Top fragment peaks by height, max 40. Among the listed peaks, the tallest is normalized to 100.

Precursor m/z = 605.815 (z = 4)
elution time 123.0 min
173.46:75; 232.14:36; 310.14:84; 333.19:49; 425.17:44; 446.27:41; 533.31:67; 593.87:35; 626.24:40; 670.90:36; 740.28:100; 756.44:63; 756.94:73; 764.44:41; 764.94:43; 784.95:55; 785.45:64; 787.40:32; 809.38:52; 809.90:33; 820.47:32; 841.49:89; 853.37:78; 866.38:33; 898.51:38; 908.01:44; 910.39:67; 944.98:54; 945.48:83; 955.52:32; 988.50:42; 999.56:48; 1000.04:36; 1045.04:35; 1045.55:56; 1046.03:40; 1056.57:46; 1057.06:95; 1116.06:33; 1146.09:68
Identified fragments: 232.14 (z2 +TK) | 333.19 (z3 +T) | 446.27 (z4 +L) | 533.31 (z5 +S) | 593.87 (z11++) | 756.44 (z14++ +TSH) | 784.95 (z15++ +G) | 841.49 (z16++ +L) | 898.51 (z17++ +N) | 955.52 (z18++ +N) | 1056.57 (z20++ +DS) | 310.14 (c2 +YE) | 425.17 (c3 +D) | 626.24 (c5 +SN) | 740.28 (c6 +N) | 853.37 (c7 +L) | 910.39 (c8 +G) | 944.98 (c17++) | 988.50 (c18++ +S) | 1045.04 (c19++ +L) | 1146.09 (c21++ +TT) | 756.94 (z14++ isotope) | 785.45 (z15++ isotope) | 945.48 (c17++ isotope) | 1057.06 (z20++ isotope)
Best candidate: YEDSNNLGTSHLLRLASSLTTK
Match probability: 99%
Could also be: none found
Modifications: none | Chemical formula: C103H170N30O37 | Intensity explained: 70% | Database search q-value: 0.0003 | Source protein: Cytochrome b-c1 complex subunit 2, mitochondrial (Uqcrc2, Q9DB77) | Location: 71-92 | Species: Mus musculus | Measured neutral mass: 2419.231 Da | Residues whose order the peaks leave open: Y1-E2, T9-H11, L12-S17

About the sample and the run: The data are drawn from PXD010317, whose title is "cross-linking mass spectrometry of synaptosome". Sample: Mus musculus. Conditions of this sample: run type: fraction series; strain: C57BL/6; material: hippocampus; extract: synaptosome fraction; treatment: DSSO cross-linking; fraction: SCX fraction 17. The proteins were cleaved with trypsin. MS/MS on LTQ Orbitrap Elite, fragmentation by ETD.